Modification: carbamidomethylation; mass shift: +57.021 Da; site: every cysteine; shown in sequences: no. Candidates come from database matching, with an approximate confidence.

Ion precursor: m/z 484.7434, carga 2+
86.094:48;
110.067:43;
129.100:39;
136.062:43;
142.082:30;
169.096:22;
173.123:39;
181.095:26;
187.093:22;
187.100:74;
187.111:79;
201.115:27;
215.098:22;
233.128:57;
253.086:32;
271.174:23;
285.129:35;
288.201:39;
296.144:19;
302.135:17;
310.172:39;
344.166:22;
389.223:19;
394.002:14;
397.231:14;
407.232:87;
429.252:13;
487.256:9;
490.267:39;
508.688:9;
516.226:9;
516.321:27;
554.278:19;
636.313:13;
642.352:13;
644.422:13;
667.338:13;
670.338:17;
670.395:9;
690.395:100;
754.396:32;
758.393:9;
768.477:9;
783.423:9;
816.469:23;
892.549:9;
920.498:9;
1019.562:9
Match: DVSIM(+15.99)PYK
How sure: 0.90
Close rivals: none found
Theoretical neutral mass: 967.4685 Da | Mass error: +3.9 ppm | Backbone bonds with an ion: 3 of 7 | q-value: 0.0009 | Species: Klebsiella pneumoniae | Residues the ladder does not order: D1-S3, I4-M5, Y7-K8
Marked peaks: 310.172 y2; 407.232 y3; 667.338 y5; 302.135 b3; 490.267 y4-CH4SO; 187.111 a2; 86.094 immonium L/I

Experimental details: Species of origin: Klebsiella pneumoniae. Conditions of this sample: extract: phosphopeptide enrichment. Digest: trypsin. The instrument in this experiment was TripleTOF 5600.